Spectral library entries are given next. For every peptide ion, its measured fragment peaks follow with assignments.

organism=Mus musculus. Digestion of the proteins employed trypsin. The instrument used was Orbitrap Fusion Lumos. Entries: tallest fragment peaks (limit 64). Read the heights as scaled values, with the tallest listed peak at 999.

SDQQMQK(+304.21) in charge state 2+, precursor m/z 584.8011
	115.050	33
	146.092	116
	157.060	153
	167.081	108
	175.071	149 "a2"
	175.119	88
	184.107	37
	185.055	40 "b2-H2O"
	203.066	310 "b2"
	212.102	35
	213.087	33
	220.092	115
	226.082	36
	230.170	204
	232.111	33 "internal QM-CO"
	239.113	140
	240.097	246
	241.081	34
	243.079	44
	244.092	126 "internal DQ"
	257.124	192 "internal QQ"
	260.108	74 "internal QM"
	278.113	82
	281.187	54
	282.108	51
	296.087	46
	305.214	207 "intact tag"
	313.114	140 "b3-H2O"
	321.209	88
	331.124	292 "b3"
	337.114	45
	348.151	131
	354.111	49
	355.124	68
	369.145	72
	371.142	107
	388.287	165
	404.282	37
	410.736	69
	424.145	66
	441.172	45 "b4-H2O"
	442.156	63 "b4-NH3"
	451.319	999 "y1"
	459.182	140 "b4"
	461.303	35
	474.765	40
	497.200	72
	538.351	37
	548.371	60
	561.367	126 "y2-H2O"
	562.351	444 "y2-NH3"
	576.367	39
	579.377	628 "y2"
	624.345	83
	675.380	42
	710.417	494 "y3"
	821.449	112 "y4-NH3"
	826.440	35
	838.474	55 "y4"
	995.604	48
	996.485	34
	1011.628	580
	1013.508	440
	1167.750	166
Estimated probability: 99%

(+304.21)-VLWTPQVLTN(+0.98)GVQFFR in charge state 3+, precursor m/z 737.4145
	110.071	62
	115.086	181
	120.080	360 "Imm-F"
	136.075	122
	159.091	192 "Imm-W"
	175.118	233 "y1"
	183.149	69
	198.123	122 "internal PQ-CO"
	201.123	52
	211.144	56
	212.102	82
	226.118	707 "internal PQ"
	227.102	59
	228.134	72 "internal QV"
	230.170	211
	305.160	77 "y2-NH3"
	305.214	314 "intact tag"
	322.187	58 "y2"
	323.224	80
	325.187	279 "internal PQV"
	327.164	72 "internal TPQ"
	376.251	58
	376.287	193 "a1"
	388.287	108
	404.282	679 "b1"
	418.297	160
	451.319	486
	452.228	62 "y3-NH3"
	452.282	110
	469.255	75 "y3"
	475.319	55
	508.341	66
	517.366	861 "b2"
	522.356	156
	531.380	51
	564.402	58
	583.323	59
	597.313	115 "y4"
	637.398	66
	657.424	59
	675.444	197 "a3"
	682.390	64
	703.444	603 "b3"
	753.403	999 "y6"
	758.450	57
	760.464	124
	776.495	60 "a4"
	786.480	191 "b4-H2O"
	804.492	902 "b4"
	868.429	364 "y7"
	925.452	53
	934.498	59
	969.476	660 "y8"
	1011.591	73 "b6-H2O"
	1029.603	138 "b6"
	1064.548	59 "y9-H2O"
	1079.465	68
	1082.560	652 "y9"
	1181.627	454 "y10"
	1231.673	71
	1292.660	80 "y11-NH3"
	1309.686	93 "y11"
	1406.737	166 "y12"
	1604.794	52
Estimated probability: 99%